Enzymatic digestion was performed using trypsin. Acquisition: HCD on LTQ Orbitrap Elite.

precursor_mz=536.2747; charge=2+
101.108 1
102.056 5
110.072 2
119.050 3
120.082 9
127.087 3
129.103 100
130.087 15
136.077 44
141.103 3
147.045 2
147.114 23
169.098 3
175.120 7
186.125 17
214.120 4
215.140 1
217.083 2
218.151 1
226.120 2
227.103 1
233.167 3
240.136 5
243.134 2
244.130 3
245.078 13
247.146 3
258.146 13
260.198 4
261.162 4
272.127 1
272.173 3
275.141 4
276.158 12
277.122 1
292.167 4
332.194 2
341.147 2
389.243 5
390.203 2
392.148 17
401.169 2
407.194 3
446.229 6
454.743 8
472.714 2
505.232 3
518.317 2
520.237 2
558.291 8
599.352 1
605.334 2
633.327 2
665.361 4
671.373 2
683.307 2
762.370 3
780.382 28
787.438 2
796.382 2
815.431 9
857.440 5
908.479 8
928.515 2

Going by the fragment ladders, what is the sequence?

Converting the precursor at m/z 536.2747 (2+) to neutral mass gives 1070.535 Da.

Starting from water plus a proton (19.018), the y series reads from the C-terminus:
y1 147.114: +128.096 = K
y2 276.158: +129.044 = E
y3 389.243: +113.085 = L/I
y5 665.361: +276.118 = a gap that fits E + F (order open)
y6 780.382: +115.021 = D
y7 908.479: +128.097 = K
Final y -> MH+: 163.06 = Y

b ions, from the N-terminus, starting at a proton (1.007):
b2 292.167: +291.160 = a gap that fits K + Y (order open)
b3 407.194: +115.027 = D
b5 683.307: +276.113 = a gap that fits E + F (order open)
Difference between MH+ less water and the last b ion: 370.22 = an open gap

The steps fix YKD[gap 276.113]LEK, where a mass stands for residues that they leave open. Each L may be isoleucine.

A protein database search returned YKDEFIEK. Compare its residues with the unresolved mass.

EF weighs 276.111, for the gap of 276.113.
The whole peptide comes to 1070.528 Da, against 1070.535 measured.

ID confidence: 0.99
Fragment ions: imm(K) = 101.11, imm(E) = 102.06, imm(F) = 120.08, y1-18 = 129.10, y1-17 = 130.09, imm(Y) = 136.08, y1 = 147.11, internal IE-28 = 215.14, internal DE-28 = 217.08, internal FI-28 = 233.17, internal IE = 243.13, internal KD = 244.13, internal DE = 245.08, y2-18 = 258.15, internal FI = 261.16, b2-17 = 275.14, y2 = 276.16, internal EF = 277.12, b2 = 292.17, y3 = 389.24, internal EFI = 390.20, internal DEF = 392.15, b3 = 407.19, y7-17^2 = 446.23, y7^2 = 454.74, internal DEFI = 505.23, y5 = 665.36, b5 = 683.31, y6-18 = 762.37, y6 = 780.38, y7 = 908.48